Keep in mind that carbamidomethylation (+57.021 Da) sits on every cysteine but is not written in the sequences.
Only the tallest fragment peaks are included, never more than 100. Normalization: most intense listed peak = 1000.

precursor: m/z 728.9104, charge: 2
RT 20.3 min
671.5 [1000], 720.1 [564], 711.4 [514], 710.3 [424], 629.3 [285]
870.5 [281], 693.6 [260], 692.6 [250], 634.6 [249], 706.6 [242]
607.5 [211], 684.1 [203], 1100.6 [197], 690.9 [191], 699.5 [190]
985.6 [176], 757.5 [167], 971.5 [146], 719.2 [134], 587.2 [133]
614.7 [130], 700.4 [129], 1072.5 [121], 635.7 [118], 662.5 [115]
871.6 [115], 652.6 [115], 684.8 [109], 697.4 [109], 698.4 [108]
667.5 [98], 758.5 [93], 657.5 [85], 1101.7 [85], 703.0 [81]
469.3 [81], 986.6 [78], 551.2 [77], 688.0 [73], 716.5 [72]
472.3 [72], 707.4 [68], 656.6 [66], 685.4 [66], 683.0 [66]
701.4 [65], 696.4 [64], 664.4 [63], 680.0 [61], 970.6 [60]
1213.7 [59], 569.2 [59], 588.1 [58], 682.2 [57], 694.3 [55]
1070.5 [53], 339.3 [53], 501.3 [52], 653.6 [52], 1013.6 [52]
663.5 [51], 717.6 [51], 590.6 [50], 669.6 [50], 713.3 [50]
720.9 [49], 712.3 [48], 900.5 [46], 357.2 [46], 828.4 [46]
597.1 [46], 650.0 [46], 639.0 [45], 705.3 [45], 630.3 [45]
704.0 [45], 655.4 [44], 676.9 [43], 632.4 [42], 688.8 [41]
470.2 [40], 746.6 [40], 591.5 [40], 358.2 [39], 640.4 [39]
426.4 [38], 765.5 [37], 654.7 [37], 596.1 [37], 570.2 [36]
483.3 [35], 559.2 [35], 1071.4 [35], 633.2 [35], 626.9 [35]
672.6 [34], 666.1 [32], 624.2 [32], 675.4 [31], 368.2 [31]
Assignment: QDILGSVEKNVVR, 0.30; else KDLEIEVEGLRR, 0.25
More than one sequence is compatible with the scan.
Precursor neutral mass: 1455.806 Da
Explained peaks for the first candidate: 357.2 (b3), 469.3 (y4-H2O), 607.5 (y11++), 696.4 (b7-NH3), 713.3 (b7), 720.1 (prec-H2O++), 1100.6 (y10), 1101.7 (y10 iso1), 1213.7 (y11)

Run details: The proteins were cleaved with trypsin. Fragmentation by CID; spectra measured on LTQ Orbitrap Elite. The fragment scans are low resolution (about ±0.5 m/z).